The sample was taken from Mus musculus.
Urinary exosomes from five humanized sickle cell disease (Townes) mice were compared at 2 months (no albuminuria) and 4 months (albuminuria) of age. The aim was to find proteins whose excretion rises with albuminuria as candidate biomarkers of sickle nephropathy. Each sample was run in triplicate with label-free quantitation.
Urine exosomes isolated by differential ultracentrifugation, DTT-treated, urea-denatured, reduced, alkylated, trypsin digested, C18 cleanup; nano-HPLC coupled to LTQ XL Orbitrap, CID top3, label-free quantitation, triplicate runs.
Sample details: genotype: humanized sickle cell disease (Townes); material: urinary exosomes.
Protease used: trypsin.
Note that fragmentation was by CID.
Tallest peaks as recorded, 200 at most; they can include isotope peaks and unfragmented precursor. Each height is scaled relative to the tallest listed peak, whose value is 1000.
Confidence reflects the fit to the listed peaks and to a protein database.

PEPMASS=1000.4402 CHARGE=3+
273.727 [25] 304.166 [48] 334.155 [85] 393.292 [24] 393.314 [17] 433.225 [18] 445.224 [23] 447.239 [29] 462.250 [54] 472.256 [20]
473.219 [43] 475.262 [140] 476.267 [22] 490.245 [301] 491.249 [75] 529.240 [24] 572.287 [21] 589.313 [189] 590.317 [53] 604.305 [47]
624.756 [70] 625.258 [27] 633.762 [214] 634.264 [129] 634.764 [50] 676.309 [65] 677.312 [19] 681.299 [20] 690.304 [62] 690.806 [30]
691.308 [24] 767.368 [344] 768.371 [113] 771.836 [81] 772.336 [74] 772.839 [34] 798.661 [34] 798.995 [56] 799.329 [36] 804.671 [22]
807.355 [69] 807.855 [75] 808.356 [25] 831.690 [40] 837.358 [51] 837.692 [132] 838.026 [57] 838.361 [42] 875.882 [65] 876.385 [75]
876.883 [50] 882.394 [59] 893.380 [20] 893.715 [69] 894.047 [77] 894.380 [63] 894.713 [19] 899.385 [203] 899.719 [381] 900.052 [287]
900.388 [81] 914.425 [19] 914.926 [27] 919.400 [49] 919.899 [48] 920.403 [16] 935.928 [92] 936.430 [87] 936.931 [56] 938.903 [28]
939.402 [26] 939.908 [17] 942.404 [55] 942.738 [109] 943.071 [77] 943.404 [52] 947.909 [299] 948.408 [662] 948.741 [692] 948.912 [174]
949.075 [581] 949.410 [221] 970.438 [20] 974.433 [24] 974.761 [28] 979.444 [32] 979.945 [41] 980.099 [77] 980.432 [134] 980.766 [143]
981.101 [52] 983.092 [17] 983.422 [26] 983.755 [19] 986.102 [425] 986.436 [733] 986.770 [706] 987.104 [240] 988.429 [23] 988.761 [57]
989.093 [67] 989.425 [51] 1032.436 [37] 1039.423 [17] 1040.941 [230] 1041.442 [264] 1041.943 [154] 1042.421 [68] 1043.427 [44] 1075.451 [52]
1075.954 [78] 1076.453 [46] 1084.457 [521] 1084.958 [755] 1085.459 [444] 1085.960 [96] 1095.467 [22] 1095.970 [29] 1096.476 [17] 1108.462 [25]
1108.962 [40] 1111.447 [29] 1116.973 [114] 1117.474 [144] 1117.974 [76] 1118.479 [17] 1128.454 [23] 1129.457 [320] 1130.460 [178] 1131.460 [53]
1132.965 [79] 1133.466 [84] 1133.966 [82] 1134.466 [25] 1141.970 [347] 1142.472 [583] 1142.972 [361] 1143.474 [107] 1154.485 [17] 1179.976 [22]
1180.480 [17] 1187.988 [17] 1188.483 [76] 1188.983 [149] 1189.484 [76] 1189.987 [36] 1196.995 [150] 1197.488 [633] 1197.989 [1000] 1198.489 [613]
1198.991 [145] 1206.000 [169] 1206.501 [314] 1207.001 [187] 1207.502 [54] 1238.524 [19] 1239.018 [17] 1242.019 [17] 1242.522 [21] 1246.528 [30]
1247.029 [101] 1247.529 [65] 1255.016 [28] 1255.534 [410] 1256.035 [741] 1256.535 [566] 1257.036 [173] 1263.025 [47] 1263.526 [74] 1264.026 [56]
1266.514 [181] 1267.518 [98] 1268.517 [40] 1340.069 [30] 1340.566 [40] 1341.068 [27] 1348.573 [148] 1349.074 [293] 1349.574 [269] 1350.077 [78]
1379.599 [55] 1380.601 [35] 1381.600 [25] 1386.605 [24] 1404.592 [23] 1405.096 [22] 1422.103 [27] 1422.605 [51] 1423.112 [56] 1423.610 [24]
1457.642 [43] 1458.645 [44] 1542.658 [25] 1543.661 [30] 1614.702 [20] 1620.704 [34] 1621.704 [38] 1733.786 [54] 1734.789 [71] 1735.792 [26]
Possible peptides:
  (carb)-LFWVQDSGEGSHAYIHSC(cam)DYEGGSVR, probability 75%
  something unlisted, probability 25%
Precursor neutral mass: 2998.299 Da
Peaks accounted for: y5 (475.262); y6 (604.305); y7 (767.368); y8 (882.394); y9 (1042.421); y10 (1129.457); y11 (1266.514); y11^2 (633.762); y12 (1379.599); y12^2 (690.304); y13 (1542.658); y13^2 (771.836); y14^2 (807.355); y15^2 (875.882); y16^2 (919.400); y17^2 (947.909); y19^2 (1040.941); y20^2 (1084.457); y21^2 (1141.970); y22^2 (1206.000); y23^2 (1255.534); y23^3 (837.358); y24^2 (1348.573); y24^3 (899.385); y25^2 (1422.103); y25^3 (948.408); b2 (304.166); b3 (490.245); b4 (589.313); b12 (1386.605); b13 (1457.642); b14 (1620.704); b15 (1733.786); b16^2 (935.928); b17^2 (979.444); b19^2 (1116.973); b21^2 (1263.025); y10-18 (1111.447); y11-18^2 (624.756); y12-18^2 (681.299); y17-18^2 (938.903); y19-17^2 (1032.436); y20-18^2 (1075.451); y20-17^2 (1075.954); y21-18^2 (1132.965); y22-18^2 (1196.995); y22-17^2 (1197.488); y23-18^2 (1246.528); y23-17^2 (1247.029); y24-17^2 (1340.069); b17-18^2 (970.438); b19-17^2 (1108.462); b25-17^2 (1404.592); a3 (462.250); int. FW (334.155); int. FWV (433.225); int. WVQD (529.240); y5 isotope (476.267); b3 isotope (491.249); b4 isotope (590.317); y11-18^2 isotope (625.258); y11^2 isotope (634.264); y11^2 2nd isotope (634.764); y12^2 isotope (690.806); y12^2 2nd isotope (691.308); y7 isotope (768.371); y13^2 isotope (772.336); y13^2 2nd isotope (772.839); y14^2 isotope (807.855); y14^2 2nd isotope (808.356); y23^3 isotope (837.692); y23^3 2nd isotope (838.026); y23^3 3rd isotope (838.361); y15^2 isotope (876.385); y15^2 2nd isotope (876.883); y24^3 isotope (899.719); y24^3 2nd isotope (900.052); y24^3 3rd isotope (900.388); y16^2 isotope (919.899); y16^2 2nd isotope (920.403); b16^2 isotope (936.430); b16^2 2nd isotope (936.931); y17-18^2 isotope (939.402); y17-18^2 2nd isotope (939.908); y25^3 isotope (948.741); y25^3 2nd isotope (949.075); y25^3 3rd isotope (949.410); b17^2 isotope (979.945); y19^2 isotope (1041.442); y19^2 2nd isotope (1041.943); y9 isotope (1043.427); y20-17^2 isotope (1076.453); y20^2 isotope (1084.958); y20^2 2nd isotope (1085.459); y20^2 3rd isotope (1085.960); b19-17^2 isotope (1108.962); b19^2 isotope (1117.474); b19^2 2nd isotope (1117.974); b19^2 3rd isotope (1118.479); y10 isotope (1130.460); y10 2nd isotope (1131.460); y21-18^2 isotope (1133.466); y21-18^2 2nd isotope (1133.966); y21-18^2 3rd isotope (1134.466); y21^2 isotope (1142.472); y21^2 2nd isotope (1142.972); y21^2 3rd isotope (1143.474); y22-17^2 isotope (1197.989); y22-17^2 2nd isotope (1198.489); y22-17^2 3rd isotope (1198.991); y22^2 isotope (1206.501); y22^2 2nd isotope (1207.001); y22^2 3rd isotope (1207.502); y23-17^2 isotope (1247.529); y23^2 isotope (1256.035); y23^2 2nd isotope (1256.535); y23^2 3rd isotope (1257.036); b21^2 isotope (1263.526); b21^2 2nd isotope (1264.026); y11 isotope (1267.518); y11 2nd isotope (1268.517); y24-17^2 isotope (1340.566); y24-17^2 2nd isotope (1341.068); y24^2 isotope (1349.074); y24^2 2nd isotope (1349.574); y24^2 3rd isotope (1350.077); y12 isotope (1380.601); y12 2nd isotope (1381.600); b25-17^2 isotope (1405.096); y25^2 isotope (1422.605); y25^2 2nd isotope (1423.112); y25^2 3rd isotope (1423.610); b13 isotope (1458.645); y13 isotope (1543.661); b14 isotope (1621.704); b15 isotope (1734.789); b15 2nd isotope (1735.792)